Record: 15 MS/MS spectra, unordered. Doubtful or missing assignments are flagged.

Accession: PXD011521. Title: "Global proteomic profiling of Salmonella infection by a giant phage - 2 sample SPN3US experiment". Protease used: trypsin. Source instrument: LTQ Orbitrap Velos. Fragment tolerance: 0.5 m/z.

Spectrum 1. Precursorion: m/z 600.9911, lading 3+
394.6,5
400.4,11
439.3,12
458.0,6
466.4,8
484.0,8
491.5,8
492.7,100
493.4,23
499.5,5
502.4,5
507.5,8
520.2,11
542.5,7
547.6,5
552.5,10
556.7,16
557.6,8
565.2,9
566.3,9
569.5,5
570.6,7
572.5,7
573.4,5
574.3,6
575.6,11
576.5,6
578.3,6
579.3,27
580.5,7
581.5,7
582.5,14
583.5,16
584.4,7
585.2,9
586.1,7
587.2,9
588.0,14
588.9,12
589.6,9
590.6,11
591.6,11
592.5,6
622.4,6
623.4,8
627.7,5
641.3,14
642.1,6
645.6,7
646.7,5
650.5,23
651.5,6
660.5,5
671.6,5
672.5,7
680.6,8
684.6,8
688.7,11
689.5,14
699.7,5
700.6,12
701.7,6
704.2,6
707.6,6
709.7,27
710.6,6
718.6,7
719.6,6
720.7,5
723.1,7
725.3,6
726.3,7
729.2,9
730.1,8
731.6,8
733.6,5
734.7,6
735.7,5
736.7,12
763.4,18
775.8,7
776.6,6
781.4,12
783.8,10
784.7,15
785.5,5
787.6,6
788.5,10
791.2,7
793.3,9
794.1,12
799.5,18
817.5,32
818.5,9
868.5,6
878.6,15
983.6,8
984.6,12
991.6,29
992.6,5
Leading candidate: ITFSAPTVPVVN(deam)NVDVK
Chance of being right: 70%
Lower-ranked matches: ITFSAPTVPVVNN(deam)VDVK (25%)
Localization is not certain.
What each peak is (best match): y9^2 492.7, b10^2 507.5, b5 520.2, y5 574.3, y6 689.5, y7 788.5, y15^2 794.1, b8 817.5, b8+i 818.5, y9 984.6

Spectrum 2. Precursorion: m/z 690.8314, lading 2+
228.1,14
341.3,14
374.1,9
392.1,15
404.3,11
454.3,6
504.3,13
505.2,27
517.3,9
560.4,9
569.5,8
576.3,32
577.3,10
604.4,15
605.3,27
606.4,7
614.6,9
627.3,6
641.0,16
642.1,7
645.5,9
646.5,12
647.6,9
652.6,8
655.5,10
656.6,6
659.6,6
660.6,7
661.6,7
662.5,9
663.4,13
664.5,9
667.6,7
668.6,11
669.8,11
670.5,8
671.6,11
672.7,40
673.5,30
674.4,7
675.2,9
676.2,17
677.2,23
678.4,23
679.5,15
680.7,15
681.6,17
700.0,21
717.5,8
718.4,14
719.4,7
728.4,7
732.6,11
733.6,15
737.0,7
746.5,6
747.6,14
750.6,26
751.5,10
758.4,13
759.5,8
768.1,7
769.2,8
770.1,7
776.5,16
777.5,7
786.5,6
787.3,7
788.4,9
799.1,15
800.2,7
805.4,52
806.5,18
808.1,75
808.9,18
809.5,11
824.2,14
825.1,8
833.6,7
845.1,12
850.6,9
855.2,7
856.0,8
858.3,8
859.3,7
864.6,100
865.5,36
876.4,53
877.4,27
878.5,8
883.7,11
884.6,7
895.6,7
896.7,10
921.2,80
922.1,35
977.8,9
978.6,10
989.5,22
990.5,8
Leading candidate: (ac)-DSFLASLTEAER
Chance of being right: 85%
Lower-ranked matches: n/a
Modified residues: acetylation on the N-terminus; Calculated monoisotopic mass: 1379.6569 Da
What each peak is: b3-H2O 374.1, b3 392.1, y4 504.3, b4 505.2, b5 576.3, b5+i 577.3, y5 605.3, y5+i 606.4, y6 718.4, y6+i 719.4, b7-H2O 758.4, b7-H2O+i 759.5, y7 805.4, y7+i 806.5, y8 876.4, y9 989.5, y9+i 990.5

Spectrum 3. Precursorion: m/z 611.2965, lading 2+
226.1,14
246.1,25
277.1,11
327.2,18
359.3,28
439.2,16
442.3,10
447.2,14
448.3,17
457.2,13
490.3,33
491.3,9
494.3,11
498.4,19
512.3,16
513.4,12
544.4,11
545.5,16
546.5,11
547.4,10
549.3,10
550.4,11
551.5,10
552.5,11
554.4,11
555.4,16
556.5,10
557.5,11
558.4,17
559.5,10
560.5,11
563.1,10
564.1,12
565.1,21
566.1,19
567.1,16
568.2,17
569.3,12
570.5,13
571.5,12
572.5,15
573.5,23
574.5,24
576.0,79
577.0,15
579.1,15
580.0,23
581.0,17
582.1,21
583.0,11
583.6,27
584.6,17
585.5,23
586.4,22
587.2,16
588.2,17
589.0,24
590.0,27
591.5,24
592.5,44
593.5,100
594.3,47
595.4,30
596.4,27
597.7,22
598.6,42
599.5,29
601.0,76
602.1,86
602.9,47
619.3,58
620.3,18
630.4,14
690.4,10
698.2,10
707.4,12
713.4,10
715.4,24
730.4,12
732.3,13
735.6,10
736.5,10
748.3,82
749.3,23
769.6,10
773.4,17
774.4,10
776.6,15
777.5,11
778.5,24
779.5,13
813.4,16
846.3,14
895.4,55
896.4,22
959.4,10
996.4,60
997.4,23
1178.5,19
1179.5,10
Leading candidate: (+26)-QATFEEMIAR
Chance of being right: 75%
Lower-ranked matches: n/a
What each peak is: b2 226.1, y2 246.1, b3 327.2, y3 359.3, y7^2 448.3, b4-NH3 457.2, y4 490.3, y4+i 491.3, prec-H2O^2 602.1, y5 619.3, y5+i 620.3, b6 732.3, y6 748.3, y6+i 749.3, b7-NH3 846.3, y7 895.4, y7+i 896.4, b8-NH3 959.4, y8 996.4, y8+i 997.4

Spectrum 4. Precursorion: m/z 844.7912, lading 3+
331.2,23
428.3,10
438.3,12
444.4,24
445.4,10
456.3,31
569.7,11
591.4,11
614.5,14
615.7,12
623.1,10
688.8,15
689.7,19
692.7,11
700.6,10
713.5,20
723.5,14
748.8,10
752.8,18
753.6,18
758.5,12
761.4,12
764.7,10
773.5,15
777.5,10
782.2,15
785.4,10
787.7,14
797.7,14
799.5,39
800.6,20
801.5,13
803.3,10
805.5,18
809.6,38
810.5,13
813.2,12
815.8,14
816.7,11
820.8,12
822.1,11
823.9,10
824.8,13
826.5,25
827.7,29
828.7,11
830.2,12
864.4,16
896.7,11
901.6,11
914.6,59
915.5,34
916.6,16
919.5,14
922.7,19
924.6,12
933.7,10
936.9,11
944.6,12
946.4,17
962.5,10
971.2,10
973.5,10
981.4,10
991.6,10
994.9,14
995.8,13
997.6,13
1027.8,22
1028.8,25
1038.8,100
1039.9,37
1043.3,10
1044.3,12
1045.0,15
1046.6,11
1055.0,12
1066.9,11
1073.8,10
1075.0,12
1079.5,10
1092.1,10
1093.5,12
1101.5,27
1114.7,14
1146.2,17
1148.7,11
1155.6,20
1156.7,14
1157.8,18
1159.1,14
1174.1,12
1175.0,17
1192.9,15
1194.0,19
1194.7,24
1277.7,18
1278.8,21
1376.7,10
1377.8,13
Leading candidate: AISIAPDFDYALVQIDGQAVILAK selected as M+1
Chance of being right: 90%
Lower-ranked matches: n/a
Modified residues: none; Calculated monoisotopic mass: 2530.3683 Da
What each peak is: y3 331.2, b5-H2O 438.3, y4 444.4, b5 456.3, y6 614.5, y8 799.5, y8+i 800.6, b15^2 809.6, y9 914.6, y9+i 915.5, y19^2 1038.8, b10 1093.5, y11 1155.6, y11+i 1156.7, b22^2 1157.8, y22^2 1174.1, b12 1277.7, b13 1376.7

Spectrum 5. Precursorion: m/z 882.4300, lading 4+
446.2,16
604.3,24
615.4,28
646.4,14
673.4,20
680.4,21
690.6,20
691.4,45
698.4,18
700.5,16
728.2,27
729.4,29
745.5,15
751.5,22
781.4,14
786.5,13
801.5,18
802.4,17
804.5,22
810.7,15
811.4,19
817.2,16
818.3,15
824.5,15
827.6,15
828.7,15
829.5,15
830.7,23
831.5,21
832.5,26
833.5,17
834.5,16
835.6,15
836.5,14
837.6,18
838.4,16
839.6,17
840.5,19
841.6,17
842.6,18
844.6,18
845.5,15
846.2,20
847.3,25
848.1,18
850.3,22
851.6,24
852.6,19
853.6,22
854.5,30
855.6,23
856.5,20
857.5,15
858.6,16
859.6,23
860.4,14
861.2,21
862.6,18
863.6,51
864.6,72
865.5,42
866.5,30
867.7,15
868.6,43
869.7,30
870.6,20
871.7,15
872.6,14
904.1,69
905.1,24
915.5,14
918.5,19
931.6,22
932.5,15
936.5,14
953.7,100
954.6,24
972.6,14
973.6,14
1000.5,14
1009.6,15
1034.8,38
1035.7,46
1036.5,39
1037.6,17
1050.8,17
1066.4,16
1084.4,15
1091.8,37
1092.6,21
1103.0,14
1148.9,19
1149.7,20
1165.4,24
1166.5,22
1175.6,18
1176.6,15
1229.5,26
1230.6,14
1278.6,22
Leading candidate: N(deam)PALITM(ox)FDRPTFSAGAVYIDPDVNISGTSPSR
Chance of being right: 25%
Lower-ranked matches: NPALITM(ox)FDRPTFSAGAVYIDPDVNISGTSPSR selected as M+1 (5%)
What each peak is (best match): y4 446.2, y6 604.3, y7 691.4, y8 804.5, b16^2 868.6, y9 918.5, b18^2 953.7, b19^2 1035.7, b20^2 1091.8, b21^2 1149.7, y12 1229.5, y12+i 1230.6

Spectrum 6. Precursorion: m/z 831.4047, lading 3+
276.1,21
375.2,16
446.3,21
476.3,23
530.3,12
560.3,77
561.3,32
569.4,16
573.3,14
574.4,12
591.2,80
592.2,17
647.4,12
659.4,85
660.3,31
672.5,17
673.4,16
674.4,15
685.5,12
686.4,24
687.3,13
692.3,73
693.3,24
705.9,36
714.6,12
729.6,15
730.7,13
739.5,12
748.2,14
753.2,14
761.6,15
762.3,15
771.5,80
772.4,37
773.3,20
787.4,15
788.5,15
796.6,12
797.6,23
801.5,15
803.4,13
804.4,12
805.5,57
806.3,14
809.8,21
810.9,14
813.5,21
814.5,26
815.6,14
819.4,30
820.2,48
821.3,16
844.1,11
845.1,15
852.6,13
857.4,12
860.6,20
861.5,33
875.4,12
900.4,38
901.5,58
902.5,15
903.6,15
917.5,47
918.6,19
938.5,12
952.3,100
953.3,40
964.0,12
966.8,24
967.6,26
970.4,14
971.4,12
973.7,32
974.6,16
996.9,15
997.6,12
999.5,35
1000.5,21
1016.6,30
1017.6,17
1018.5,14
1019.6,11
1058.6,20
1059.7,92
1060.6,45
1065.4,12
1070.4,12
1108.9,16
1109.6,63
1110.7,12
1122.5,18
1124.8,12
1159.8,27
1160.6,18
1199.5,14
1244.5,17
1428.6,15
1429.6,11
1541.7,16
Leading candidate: VDVGSTLVESAGETMDEIVNAVTR
Chance of being right: 90%
Lower-ranked matches: n/a
Modified residues: none; Calculated monoisotopic mass: 2491.2112 Da
What each peak is: y2 276.1, y3 375.2, y4 446.3, y5 560.3, y5+i 561.3, y6 659.4, y6+i 660.3, b7 672.5, b8 771.5, y7 772.4, y7+i 773.3, b16^2 or y15^2 796.6, y16^2 861.5, b9 900.4, y8 901.5, y8+i 902.5, b18^2 917.5, y18^2 967.6, y9-NH3 999.5, y9-NH3+i 1000.5, y9 1016.6, y9+i 1017.6, b11 1058.6, b21^2 1059.7, b22^2 1108.9, b23^2 1159.8, b13 1244.5

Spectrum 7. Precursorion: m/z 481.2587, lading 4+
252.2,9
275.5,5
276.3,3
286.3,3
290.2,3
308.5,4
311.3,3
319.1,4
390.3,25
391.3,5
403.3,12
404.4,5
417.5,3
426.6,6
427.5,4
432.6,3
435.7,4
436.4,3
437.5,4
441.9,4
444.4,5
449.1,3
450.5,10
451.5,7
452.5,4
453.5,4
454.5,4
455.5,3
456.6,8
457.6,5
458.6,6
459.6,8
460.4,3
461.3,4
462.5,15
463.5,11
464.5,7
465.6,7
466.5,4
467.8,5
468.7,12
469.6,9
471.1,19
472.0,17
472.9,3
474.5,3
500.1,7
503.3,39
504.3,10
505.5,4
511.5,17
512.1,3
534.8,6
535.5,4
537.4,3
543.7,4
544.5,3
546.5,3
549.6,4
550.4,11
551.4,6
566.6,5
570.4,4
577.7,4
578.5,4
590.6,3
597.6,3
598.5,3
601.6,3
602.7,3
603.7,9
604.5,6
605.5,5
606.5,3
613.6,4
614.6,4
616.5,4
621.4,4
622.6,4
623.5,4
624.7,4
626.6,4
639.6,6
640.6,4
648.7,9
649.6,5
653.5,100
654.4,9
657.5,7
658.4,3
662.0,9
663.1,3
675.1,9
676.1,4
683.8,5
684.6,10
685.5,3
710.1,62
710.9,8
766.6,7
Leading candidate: DRDLVQQHVDVLLADGK selected as M+1
Chance of being right: 99%
Lower-ranked matches: n/a
Modified residues: none; Calculated monoisotopic mass: 1920.0065 Da
What each peak is: y5^2 252.2, y3 319.1, y4 390.3, y4+i 391.3, y5 503.3, y5+i 504.3, b13^3 511.5, b10^2 603.7, b11^2 653.5, y12^2 662.0, b12^2 710.1

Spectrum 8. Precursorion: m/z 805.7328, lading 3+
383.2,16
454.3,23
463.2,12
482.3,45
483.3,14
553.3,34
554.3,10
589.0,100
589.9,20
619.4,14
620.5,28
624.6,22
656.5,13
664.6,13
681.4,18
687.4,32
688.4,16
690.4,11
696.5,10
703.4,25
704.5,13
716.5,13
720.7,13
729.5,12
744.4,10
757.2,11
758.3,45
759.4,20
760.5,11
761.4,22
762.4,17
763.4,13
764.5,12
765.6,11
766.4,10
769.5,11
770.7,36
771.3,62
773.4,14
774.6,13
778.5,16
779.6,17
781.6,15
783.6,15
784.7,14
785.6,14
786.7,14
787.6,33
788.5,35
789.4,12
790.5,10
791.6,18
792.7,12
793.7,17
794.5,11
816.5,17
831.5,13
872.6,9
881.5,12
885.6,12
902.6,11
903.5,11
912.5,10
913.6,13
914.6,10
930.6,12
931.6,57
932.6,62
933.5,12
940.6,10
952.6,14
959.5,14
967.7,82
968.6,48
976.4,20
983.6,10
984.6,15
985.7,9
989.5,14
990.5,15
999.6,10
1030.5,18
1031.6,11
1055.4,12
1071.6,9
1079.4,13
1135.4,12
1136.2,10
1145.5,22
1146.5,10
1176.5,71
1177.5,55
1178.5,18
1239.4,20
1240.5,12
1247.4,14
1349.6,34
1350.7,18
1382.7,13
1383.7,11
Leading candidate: ELTGVAGC(cam)D(-h2o)VAIAPPEMYIDLAK
Chance of being right: 30%
Lower-ranked matches: ELT(-h2o)GVAGC(cam)DVAIAPPEMYIDLAK (30%); E(-h2o)LTGVAGC(cam)DVAIAPPEMYIDLAK (20%)
Localization is not certain.
What each peak is (best match): b5-H2O 482.3, b5-H2O+i 483.3, b6-H2O 553.3, b6-H2O+i 554.3, y10^2 589.0, b13^2 620.5, y11^2 624.6, y13^2 716.5, b8 788.5, b8+i 789.4, b11 1055.4, y9 1079.4, y10 1176.5, y10+i 1177.5, b13 1239.4, b13+i 1240.5, y11 1247.4

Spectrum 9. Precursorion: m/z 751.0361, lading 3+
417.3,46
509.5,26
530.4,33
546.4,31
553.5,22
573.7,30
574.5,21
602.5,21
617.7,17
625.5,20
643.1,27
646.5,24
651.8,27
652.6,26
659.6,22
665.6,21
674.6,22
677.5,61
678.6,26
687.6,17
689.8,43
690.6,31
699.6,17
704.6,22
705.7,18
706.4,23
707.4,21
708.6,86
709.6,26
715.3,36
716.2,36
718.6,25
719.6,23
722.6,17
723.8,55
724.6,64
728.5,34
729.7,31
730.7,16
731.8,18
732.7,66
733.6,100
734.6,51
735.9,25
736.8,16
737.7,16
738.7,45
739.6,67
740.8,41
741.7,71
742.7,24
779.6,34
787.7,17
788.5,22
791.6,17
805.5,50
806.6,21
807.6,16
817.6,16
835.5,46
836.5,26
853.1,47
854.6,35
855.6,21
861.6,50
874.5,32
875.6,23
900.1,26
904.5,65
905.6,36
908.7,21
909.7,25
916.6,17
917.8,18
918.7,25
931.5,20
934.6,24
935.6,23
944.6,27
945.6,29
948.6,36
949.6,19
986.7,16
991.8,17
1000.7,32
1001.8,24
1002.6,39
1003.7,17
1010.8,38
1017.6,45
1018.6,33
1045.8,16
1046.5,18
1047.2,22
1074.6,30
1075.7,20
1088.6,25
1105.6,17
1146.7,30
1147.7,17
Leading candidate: SYLADDGIIDNAQDNVNATLK selected as M+1
Chance of being right: 55%
Lower-ranked matches: n/a
What each peak is: y5 546.4, y13^2 708.6, b8 835.5, b8+i 836.5, b16^2 853.1, y8 874.5, y8+i 875.6, y17^2 908.7, b18^2 945.6, b9 948.6, b9+i 949.6, y19^2 1000.7, y9 1002.6, y9+i 1003.7

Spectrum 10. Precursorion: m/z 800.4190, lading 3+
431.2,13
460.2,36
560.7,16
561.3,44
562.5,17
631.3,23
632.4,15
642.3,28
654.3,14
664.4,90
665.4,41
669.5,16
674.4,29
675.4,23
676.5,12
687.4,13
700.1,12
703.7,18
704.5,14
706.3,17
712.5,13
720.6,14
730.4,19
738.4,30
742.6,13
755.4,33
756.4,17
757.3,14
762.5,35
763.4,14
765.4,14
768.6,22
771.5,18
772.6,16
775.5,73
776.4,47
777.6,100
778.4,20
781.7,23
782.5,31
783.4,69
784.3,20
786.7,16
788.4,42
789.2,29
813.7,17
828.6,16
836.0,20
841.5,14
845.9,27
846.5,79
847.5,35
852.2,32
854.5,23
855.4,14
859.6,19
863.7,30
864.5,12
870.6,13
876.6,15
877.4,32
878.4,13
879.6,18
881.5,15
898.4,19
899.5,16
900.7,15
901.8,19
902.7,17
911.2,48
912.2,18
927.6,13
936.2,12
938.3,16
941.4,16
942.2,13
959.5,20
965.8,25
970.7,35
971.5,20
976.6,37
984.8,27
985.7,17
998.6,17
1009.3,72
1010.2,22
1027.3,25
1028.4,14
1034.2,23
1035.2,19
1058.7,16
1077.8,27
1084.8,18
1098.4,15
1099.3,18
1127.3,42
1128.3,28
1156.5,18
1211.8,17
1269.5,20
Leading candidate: ANEVDLLE(me)EELGNLATLTDVVK
Chance of being right: 80%
Lower-ranked matches: ANEVDLLEE(me)ELGNLATLTDVVK (10%)
Localization is not certain.
What each peak is (best match): y4 460.2, y5 561.3, y5+i 562.5, b6 642.3, y6 674.4, b7 755.4, b7+i 756.4, y7 775.5, y7+i 776.4, b14^2 777.6, y8 846.5, y8+i 847.5, b16^2 863.7, y16^2 879.6, b8 898.4, b17-H2O^2 911.2, y17^2 936.2, y9 959.5, b18^2 970.7, b20^2 1077.8, b21^2 1127.3, b10 1156.5, b11 1269.5

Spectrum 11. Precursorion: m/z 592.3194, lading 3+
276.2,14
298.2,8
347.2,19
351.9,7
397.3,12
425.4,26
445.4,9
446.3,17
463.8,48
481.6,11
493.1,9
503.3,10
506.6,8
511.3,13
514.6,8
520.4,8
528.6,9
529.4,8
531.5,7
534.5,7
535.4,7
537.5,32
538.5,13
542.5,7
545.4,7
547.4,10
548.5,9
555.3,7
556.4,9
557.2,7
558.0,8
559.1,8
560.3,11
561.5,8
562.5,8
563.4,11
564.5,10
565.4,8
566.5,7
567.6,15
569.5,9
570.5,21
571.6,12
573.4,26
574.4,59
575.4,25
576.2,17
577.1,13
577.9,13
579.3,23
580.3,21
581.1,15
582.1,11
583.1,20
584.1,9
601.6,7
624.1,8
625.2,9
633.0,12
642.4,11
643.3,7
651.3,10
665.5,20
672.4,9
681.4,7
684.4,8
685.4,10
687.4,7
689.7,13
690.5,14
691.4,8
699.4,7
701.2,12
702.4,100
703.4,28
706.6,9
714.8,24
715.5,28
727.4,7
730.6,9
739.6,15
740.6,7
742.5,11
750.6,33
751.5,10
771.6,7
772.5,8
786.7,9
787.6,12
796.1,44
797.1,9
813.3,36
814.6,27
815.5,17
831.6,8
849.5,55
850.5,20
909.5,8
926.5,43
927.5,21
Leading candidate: IAIVNMGNLFQQVAQ(deam)K
Chance of being right: 98%
Lower-ranked matches: n/a
Modified residues: deamidation on Q15; Calculated monoisotopic mass: 1773.9447 Da
What each peak is: y2 276.2, b3 298.2, y3 347.2, y6^2 351.9, b4 397.3, y4 446.3, b9^2 463.8, b5 511.3, b10^2 537.5, y10^2 567.6, y5 574.4, y5+i 575.4, b11^2 601.6, y11^2 633.0, b6 642.4, b12^2 665.5, y6-H2O 684.4, y6-NH3 685.4, b7 699.4, y6 702.4, y6+i 703.4, y13^2 739.6, b14^2 750.6, y14^2 796.1, b8 813.3, y15^2 831.6, y7 849.5, y7+i 850.5, b9 926.5, b9+i 927.5

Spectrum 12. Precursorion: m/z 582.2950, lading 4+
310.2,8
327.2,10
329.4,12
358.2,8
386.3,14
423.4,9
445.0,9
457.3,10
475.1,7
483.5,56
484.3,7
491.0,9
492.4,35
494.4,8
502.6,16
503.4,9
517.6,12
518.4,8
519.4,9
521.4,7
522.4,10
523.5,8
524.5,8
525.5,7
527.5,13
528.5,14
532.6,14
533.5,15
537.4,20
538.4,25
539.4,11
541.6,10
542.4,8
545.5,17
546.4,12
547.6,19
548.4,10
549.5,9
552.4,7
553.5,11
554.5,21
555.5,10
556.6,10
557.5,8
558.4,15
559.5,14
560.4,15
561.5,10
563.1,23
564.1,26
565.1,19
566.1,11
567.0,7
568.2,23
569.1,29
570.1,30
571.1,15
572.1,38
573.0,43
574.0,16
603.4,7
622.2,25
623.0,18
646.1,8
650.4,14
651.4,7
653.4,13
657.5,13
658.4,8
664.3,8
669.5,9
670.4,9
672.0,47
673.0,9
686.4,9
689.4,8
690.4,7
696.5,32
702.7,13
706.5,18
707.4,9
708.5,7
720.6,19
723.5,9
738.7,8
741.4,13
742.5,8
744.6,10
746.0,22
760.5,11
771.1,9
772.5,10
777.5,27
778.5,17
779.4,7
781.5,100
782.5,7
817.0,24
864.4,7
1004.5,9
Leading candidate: SLDELKDGSQVAVPNDPTNLGR selected as M+1
Chance of being right: 98%
Lower-ranked matches: n/a
Modified residues: none; Calculated monoisotopic mass: 2324.1608 Da
What each peak is: y9^2 492.4, b10^2 537.4, b5 558.4, y5 560.4, y6 657.5, b13^2 672.0, b6 686.4, b14^2 720.6, y7 772.5, b15^2 777.5

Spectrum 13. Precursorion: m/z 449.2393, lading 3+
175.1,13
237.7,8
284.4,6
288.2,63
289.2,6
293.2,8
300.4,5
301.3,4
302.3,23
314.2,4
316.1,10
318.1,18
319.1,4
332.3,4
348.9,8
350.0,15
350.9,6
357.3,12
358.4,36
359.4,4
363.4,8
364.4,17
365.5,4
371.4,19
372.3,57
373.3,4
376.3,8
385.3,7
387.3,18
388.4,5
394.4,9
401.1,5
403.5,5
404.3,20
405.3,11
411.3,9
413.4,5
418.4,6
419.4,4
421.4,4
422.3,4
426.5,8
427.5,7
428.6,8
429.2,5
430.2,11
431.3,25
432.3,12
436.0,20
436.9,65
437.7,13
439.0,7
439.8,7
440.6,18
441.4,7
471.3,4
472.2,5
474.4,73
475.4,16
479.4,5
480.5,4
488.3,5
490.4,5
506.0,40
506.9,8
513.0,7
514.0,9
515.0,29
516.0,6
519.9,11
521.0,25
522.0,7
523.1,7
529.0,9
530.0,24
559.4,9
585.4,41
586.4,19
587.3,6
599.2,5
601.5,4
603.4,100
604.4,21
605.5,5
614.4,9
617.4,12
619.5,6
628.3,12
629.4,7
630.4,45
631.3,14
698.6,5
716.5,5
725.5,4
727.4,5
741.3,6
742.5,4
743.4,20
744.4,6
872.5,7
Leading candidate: DW(ox)LQAIESVIR
Chance of being right: 75%
Lower-ranked matches: n/a
What each peak is: y1 175.1, y4^2 237.7, y2 288.2, y5^2 302.3, b2 318.1, b6-H2O^2 363.4, b6^2 372.3, y3 387.3, y3+i 388.4, y7^2 394.4, b3 431.3, b7^2 436.9, y4 474.4, y4+i 475.4, y9-H2O^2 506.0, y9^2 515.0, b9-H2O^2 521.0, b9^2 530.0, b4 559.4, y5 603.4, y5+i 604.4, b5 630.4, b5+i 631.3, y6 716.5, b6 743.4, b6+i 744.4, b7 872.5

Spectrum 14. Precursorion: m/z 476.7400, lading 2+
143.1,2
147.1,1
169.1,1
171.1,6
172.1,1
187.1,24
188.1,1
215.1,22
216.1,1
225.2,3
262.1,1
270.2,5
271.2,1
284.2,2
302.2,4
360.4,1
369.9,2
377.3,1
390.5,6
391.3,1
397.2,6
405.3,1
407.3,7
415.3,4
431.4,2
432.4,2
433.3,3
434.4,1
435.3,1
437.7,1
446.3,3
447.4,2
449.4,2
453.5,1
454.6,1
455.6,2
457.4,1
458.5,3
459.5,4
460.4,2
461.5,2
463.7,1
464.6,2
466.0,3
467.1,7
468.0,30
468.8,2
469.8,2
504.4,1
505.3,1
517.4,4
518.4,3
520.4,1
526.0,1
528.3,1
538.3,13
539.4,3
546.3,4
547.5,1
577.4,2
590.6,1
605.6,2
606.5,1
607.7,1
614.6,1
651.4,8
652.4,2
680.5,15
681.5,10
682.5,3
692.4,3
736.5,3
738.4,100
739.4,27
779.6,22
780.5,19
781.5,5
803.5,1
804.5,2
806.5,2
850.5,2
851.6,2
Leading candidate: DVSIMPYK
Chance of being right: 75%
Lower-ranked matches: n/a
What each peak is: a2 187.1, b2 215.1, b3 302.2, y6^2 369.9, b4-H2O 397.2, y3 407.3, b4 415.3, prec-H2O^2 468.0, y4 538.3, y4+i 539.4, b5 546.3, b5+i 547.5, y5 651.4, y5+i 652.4, y6 738.4, y6+i 739.4, b7 806.5

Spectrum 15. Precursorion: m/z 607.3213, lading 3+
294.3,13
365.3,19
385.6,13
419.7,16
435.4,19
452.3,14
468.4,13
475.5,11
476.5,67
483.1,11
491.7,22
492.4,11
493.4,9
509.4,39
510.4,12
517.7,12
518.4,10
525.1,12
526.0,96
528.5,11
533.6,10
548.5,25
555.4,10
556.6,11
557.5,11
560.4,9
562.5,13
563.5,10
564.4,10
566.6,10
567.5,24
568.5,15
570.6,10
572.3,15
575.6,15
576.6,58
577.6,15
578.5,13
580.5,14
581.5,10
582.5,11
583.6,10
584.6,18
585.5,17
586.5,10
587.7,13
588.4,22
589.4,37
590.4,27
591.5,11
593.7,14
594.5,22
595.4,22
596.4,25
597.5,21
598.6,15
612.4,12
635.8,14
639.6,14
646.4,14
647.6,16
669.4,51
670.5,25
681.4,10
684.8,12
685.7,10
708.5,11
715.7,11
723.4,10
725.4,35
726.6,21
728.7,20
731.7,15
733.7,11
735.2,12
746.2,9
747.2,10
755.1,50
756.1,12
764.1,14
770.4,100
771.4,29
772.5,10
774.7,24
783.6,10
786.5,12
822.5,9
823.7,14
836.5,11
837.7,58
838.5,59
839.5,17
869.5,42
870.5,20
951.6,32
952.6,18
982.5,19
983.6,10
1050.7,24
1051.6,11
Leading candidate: (ac)-VLNNEIILVTC(cam)GSAFK
Chance of being right: 75%
Lower-ranked matches: n/a
What each peak is: y2 294.3, y3 365.3, y8^2 435.4, y4 452.3, b8^2 476.5, y5 509.4, y5+i 510.4, b9^2 526.0, y10^2 548.5, b10^2 576.6, b5 612.4, y6 or y12^2 669.4, b6 725.4, b13^2 728.7, b14-H2O^2 755.1, b14^2 764.1, y7 770.4, y7+i 771.4, y14^2 783.6, b15^2 837.7, b7 838.5, b7+i 839.5, y8 869.5, y8+i 870.5, b8 951.6, b8+i 952.6, y9 982.5, y9+i 983.6, b9 1050.7, b9+i 1051.6